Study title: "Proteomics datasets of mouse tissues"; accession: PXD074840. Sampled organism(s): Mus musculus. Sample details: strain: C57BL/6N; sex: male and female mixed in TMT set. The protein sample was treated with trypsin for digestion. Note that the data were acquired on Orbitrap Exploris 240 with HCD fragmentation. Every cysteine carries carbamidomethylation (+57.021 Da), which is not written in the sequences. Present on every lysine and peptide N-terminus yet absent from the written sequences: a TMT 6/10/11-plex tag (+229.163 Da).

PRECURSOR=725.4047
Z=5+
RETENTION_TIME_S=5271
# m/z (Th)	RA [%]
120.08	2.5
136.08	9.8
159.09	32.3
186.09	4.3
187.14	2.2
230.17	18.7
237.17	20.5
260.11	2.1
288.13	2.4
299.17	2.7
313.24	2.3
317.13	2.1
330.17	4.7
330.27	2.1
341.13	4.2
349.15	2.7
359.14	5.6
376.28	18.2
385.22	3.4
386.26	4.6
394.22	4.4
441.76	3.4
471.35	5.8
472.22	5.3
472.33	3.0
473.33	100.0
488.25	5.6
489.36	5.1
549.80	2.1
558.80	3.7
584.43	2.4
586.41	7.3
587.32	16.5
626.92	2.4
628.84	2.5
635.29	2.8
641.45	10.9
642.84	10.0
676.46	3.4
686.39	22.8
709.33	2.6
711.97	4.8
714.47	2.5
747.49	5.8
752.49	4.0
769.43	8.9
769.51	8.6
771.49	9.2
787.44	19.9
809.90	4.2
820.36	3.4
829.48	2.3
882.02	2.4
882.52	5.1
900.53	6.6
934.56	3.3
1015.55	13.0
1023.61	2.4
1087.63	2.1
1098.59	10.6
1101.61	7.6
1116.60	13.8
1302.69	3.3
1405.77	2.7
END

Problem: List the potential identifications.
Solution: EEVVTIDTWM[Oxidation]QGLLKPTCLYGQLPK
Confidence: 99%
Not ruled out: n/a

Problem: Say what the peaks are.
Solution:
- y2, 473.33
- imm W, 159.09
- b4, 686.39
- y2++, 237.17
- b5, 787.44
- tag ion, 230.17
- y1, 376.28
- b3, 587.32
- b8, 1116.60
- b7, 1015.55
- internal GLLK, 641.45
- b8-H2O, 1098.59
- imm Y, 136.08
- y5, 771.49
- b5-H2O, 769.43
- y3, 586.41
- internal LK, 471.35
- b2, 488.25
- internal PTC, 359.14
- internal PTCL, 472.22
- b6-H2O, 882.52
- internal TID, 330.17
- internal QG, 186.09
- internal PTC-H2O, 341.13
- b9, 1302.69
- y6, 934.56
- internal PTCLY, 635.29
- internal QGL, 299.17
- y10, 1405.77
- internal YGQ, 349.15
- y4, 714.47
- y11++, 882.02
- internal TW, 288.13
- y14++, 1023.61
- internal LLK, 584.43

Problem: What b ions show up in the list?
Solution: b2, b3, b4, b5, b7, b8 and b9.